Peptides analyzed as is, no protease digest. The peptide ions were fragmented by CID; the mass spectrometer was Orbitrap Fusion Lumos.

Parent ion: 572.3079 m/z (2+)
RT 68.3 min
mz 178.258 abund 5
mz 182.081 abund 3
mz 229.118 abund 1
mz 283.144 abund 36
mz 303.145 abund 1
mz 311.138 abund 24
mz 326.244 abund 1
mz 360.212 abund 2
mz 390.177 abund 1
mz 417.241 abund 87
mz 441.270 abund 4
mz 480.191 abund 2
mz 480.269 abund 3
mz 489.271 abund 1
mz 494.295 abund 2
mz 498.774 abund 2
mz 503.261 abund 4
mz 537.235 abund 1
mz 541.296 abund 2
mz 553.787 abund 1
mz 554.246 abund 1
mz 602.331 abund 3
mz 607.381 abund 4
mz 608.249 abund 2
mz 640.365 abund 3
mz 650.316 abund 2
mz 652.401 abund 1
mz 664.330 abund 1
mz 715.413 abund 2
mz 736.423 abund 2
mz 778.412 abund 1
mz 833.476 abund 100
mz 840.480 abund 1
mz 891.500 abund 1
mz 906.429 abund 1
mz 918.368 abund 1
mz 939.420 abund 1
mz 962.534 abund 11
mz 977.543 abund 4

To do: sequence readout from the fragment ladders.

The precursor m/z of 572.3079 at charge 2+ translates to a neutral mass of 1142.601 Da.

Take water plus a proton (19.018) as the start and read the y series from the C-terminus:
y1 182.081: +163.063 = Y
y ion 494.295: +312.214 = tentatively R + R
y ion 607.381: +113.086 = L/I
y ion 736.423: +129.042 = E
y ion 833.476: +97.053 = P
Remainder from the last y ion to MH+: 310.13 = possibly F + Y (order not shown)

With a proton (1.007) as the starting point, the b ladder from the N-terminus reads:
b2 311.138: +310.131 = possibly F + Y (order not shown)
b4 537.235: +226.097 = possibly E + P (order not shown)
b5 650.316: +113.081 = L/I
b6 778.412: +128.096 = K
b7 891.500: +113.088 = L/I
b8 962.534: +71.034 = A
Last b -> MH+ - H2O (whole peptide): 163.06 = Y

These steps get as far as <gap 310.131>PELKLAY, leaving the gaps open. L is written for L/I.

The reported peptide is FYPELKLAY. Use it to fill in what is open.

Gap 310.131 -> FY (310.132)
The peptide's calculated mass is 1142.601 Da.

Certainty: almost certain, 99%
Assignments: y1 182.081, y4 494.295, y5 607.381, y6 736.423, y7 833.476, y7^2 417.241, y8^2 498.774, b2 311.138, b4 537.235, b5 650.316, b6 778.412, b7 891.500, b8 962.534, b3-18 390.177, a2 283.144, int(PELKLA) 652.401
Probable second peptide in the scan: SLSTFQQM[+15.9949]W, charge 2, m/z 572.26; its peaks: y3 480.191, y4 608.249, b6 664.330, b8 939.420